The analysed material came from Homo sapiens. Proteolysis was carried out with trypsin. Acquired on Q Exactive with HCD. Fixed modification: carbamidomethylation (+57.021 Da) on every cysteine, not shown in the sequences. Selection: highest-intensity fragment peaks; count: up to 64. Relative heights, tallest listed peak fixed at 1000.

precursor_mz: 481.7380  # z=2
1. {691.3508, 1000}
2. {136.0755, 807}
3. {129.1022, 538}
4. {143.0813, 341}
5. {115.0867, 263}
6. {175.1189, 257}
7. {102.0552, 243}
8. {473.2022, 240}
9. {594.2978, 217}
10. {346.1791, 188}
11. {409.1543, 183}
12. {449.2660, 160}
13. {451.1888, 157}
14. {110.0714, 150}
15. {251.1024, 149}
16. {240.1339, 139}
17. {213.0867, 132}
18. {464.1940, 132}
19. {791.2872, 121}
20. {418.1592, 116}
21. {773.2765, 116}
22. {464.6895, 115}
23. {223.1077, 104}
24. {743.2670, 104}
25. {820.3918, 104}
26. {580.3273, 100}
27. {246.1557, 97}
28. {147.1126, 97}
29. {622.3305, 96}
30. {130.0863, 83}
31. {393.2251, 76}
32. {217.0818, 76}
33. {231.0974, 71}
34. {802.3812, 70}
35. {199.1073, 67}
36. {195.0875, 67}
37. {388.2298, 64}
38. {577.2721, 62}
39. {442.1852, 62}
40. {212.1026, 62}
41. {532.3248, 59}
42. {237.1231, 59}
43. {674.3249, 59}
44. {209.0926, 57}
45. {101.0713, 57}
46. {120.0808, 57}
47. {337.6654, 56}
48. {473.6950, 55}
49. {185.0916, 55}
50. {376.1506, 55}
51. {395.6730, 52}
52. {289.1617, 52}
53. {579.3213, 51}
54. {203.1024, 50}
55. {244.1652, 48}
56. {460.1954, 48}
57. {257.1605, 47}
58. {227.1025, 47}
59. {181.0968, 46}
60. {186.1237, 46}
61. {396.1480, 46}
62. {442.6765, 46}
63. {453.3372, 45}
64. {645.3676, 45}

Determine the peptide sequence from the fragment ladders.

For precursor m/z 481.7380 and charge 2+: neutral mass 961.461 Da.

The y ladder begins at 19.018 (water plus a proton) and is read from the C-terminus:
y1 175.1189: +156.1011 = R
y2 246.1557: +71.0368 = A
y3 393.2251: +147.0694 = F
y5 594.2978: +201.0727 = perhaps N + S (order unknown)
y6 691.3508: +97.0530 = P
y7 820.3918: +129.0410 = E
Last y ion to whole peptide (MH+): 142.08 = maybe A + A

From these steps alone: [gap 142.08]EP[gap 201.0727]FAR.

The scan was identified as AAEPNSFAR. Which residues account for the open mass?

- AA: calculated 142.074, observed 142.08
- NS: calculated 201.075, observed 201.0727
Peptide mass: 961.462 Da (calculated).

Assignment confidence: firm, 99%
Fragment ions: y6 = 691.3508 | b2 = 143.0813 | a2 = 115.0867 | y1 = 175.1189 | immonium E = 102.0552 | y5 = 594.2978 | y6^2+ = 346.1791 | y7 = 820.3918 | y2 = 246.1557 | y3 = 393.2251 | y7-H2O = 802.3812 | y5-NH3 = 577.2721 | y6-NH3 = 674.3249 | immonium F = 120.0808 | y6-NH3^2+ = 337.6654